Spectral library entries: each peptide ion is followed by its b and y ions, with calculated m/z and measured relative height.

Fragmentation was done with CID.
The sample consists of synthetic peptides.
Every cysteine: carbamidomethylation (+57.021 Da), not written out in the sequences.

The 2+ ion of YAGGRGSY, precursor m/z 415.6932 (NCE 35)
182.081 3.0 y1, 235.108 38.0 b2, 292.129 2.0 b3, 334.162 1.0 y7²⁺, 539.257 3.0 y5, 596.279 100.0 y6,
649.305 4.0 b7, 667.316 14.0 y7

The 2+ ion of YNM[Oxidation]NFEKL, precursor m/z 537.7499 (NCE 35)
260.197 58.4 y2, 268.658 2.2 y4²⁺, 278.114 34.8 b2, 389.239 25.9 y3, 399.197 14.6 y6²⁺, 425.149 28.1 b3,
456.218 16.9 y7²⁺, 472.203 27.0 b7²⁺, 650.351 40.5 y5, 686.260 27.0 b5, 797.386 100.0 y6, 815.303 87.6 b6,
911.429 29.2 y7, 943.398 23.6 b7

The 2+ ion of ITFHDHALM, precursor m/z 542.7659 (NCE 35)
215.139 4.0 b2, 250.137 3.0 b4²⁺, 263.142 11.0 y2, 334.180 2.0 y3, 362.207 6.0 b3, 376.180 12.0 b6²⁺,
411.698 67.0 b7²⁺, 435.700 16.0 y7²⁺, 468.240 100.0 b8²⁺, 471.238 6.0 y4, 486.224 16.0 y8²⁺, 499.266 6.0 b4,
586.265 4.0 y5, 614.293 4.0 b5, 723.324 10.0 y6, 751.352 7.0 b6, 822.389 29.0 b7, 870.393 12.0 y7,
935.473 12.0 b8, 971.440 3.0 y8

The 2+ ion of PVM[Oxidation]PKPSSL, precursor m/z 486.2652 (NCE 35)
197.128 32.0 b2, 219.134 3.0 y2, 333.686 1.0 b6²⁺, 344.164 76.0 b3, 377.202 3.0 b7²⁺, 388.205 23.0 y7²⁺,
403.219 23.0 y4, 420.718 10.0 b8²⁺, 437.739 13.0 y8²⁺, 441.217 1.0 b4, 531.314 7.0 y5, 569.312 6.0 b5,
628.366 100.0 y6, 666.364 1.0 b6, 753.396 3.0 b7, 775.402 83.0 y7, 840.428 4.0 b8, 874.470 5.0 y8

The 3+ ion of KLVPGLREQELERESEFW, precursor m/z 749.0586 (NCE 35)
341.255 4.0 b3, 853.384 1.0 y6, 904.434 3.0 y14²⁺, 947.505 5.0 b16²⁺, 952.961 100.0 y15²⁺, 1002.495 35.0 y16²⁺,
1021.615 11.0 b9, 1059.037 34.0 y17²⁺

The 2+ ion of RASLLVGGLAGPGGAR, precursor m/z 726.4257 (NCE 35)
228.146 4.8 b2, 246.156 4.8 y2, 303.178 6.3 y3, 315.178 7.9 b3, 360.199 6.3 y4, 377.732 14.3 b8²⁺,
378.212 9.5 y9²⁺, 406.722 3.2 y10²⁺, 428.262 17.5 b4, 434.274 14.3 b9²⁺, 456.257 4.8 y11²⁺, 457.252 22.2 y5,
469.793 19.0 b10²⁺, 498.303 19.0 b11²⁺, 512.799 31.7 y12²⁺, 514.273 36.5 y6, 541.346 23.8 b5, 546.830 9.5 b12²⁺,
569.341 14.3 y13²⁺, 575.341 50.8 b13²⁺, 585.310 38.1 y7, 603.851 31.7 b14²⁺, 612.857 58.7 y14²⁺, 639.370 12.7 b15²⁺,
640.414 47.6 b6, 648.375 23.8 y15²⁺, 697.436 31.7 b7, 698.394 100.0 y8, 754.457 30.2 b8, 755.416 31.7 y9,
812.437 68.3 y10, 867.541 49.2 b9, 911.506 74.6 y11, 938.578 84.1 b10, 995.600 69.8 b11, 1024.590 38.1 y12,
1092.652 4.8 b12, 1137.674 17.5 y13, 1149.674 19.0 b13, 1206.695 20.6 b14, 1224.706 46.0 y14, 1277.732 44.4 b15,
1295.743 68.3 y15

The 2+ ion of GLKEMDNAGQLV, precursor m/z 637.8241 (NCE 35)
231.170 11.1 y2, 299.208 7.8 b3, 359.229 6.7 y3, 394.684 2.2 b7²⁺, 416.250 11.1 y4, 428.250 6.7 b4,
430.203 2.2 b8²⁺, 487.287 10.0 y5, 522.743 13.3 b10²⁺, 552.771 6.7 y10²⁺, 559.291 24.4 b5, 579.285 100.0 b11²⁺,
601.330 21.1 y6, 609.313 12.2 y11²⁺, 674.318 12.2 b6, 716.357 12.2 y7, 788.361 8.9 b7, 847.398 7.8 y8,
859.398 18.9 b8, 916.419 4.4 b9, 976.440 6.7 y9, 1044.478 27.8 b10, 1104.535 1.1 y10, 1157.562 2.2 b11